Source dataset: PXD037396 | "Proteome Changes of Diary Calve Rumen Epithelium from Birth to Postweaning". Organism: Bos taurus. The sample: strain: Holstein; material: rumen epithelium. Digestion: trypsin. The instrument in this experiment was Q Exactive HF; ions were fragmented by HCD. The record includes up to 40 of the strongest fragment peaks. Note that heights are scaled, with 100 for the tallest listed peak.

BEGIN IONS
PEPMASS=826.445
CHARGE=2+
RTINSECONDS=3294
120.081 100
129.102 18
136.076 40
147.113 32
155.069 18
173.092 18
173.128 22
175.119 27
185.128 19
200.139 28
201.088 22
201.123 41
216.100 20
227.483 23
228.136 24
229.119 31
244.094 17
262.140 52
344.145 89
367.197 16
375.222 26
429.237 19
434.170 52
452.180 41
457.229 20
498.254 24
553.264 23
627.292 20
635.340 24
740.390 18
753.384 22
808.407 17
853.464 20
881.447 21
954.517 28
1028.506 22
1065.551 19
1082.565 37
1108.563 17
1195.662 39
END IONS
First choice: IDDILQTLLESTYK
Certainty: confident
Competing matches: nothing close
Share of listed intensity explained: 42% | Cleavages seen: 10 of 13 | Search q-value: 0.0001 | Organism: Bos taurus | Observed mass: 1650.875 Da
Ions assigned: 129.102 y1-H2O, 136.076 imm(Y), 147.113 y1, 201.123 a2, 229.119 b2, 344.145 b3, 429.237 a4, 457.229 b4, 498.254 y4, 627.292 y5, 740.390 y6, 853.464 y7, 954.517 y8, 1065.551 y9-NH3, 1082.565 y9, 1195.662 y10